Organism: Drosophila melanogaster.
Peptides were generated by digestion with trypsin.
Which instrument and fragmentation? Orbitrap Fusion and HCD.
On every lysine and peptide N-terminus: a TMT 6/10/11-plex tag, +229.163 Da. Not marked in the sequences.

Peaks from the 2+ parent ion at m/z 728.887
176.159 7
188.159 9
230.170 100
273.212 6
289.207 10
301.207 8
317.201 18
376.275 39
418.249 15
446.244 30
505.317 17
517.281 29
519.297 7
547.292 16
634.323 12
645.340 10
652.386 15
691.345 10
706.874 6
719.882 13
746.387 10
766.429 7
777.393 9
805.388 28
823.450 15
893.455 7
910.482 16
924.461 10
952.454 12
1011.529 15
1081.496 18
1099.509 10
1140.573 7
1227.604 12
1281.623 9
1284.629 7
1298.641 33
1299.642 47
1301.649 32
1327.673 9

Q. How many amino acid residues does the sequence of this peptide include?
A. Peptide length = 9 residues.

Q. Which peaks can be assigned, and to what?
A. 230.170 cleaved tag, 289.207 a1, 317.201 b1, 376.275 y1, 418.249 a2, 446.244 b2, 505.317 y2, 519.297 a3, 547.292 b3, 634.323 b4, 652.386 y3, 691.345 b5, 719.882 parent-H2O²⁺, 766.429 y4, 777.393 a6, 805.388 b6, 823.450 y5, 893.455 y6-NH3, 910.482 y6, 924.461 a7, 952.454 b7, 1011.529 y7, 1081.496 b8, 1140.573 y8

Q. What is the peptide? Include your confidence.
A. SETSGNFEK
Conf.: 99%

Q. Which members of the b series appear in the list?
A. b1, b2, b3, b4, b5, b6, b7 and b8.

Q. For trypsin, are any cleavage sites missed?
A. Zero missed sites.

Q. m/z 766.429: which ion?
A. Assignment for m/z 766.429: y4, i.e. the last 4 residues (NFEK), charge 1+.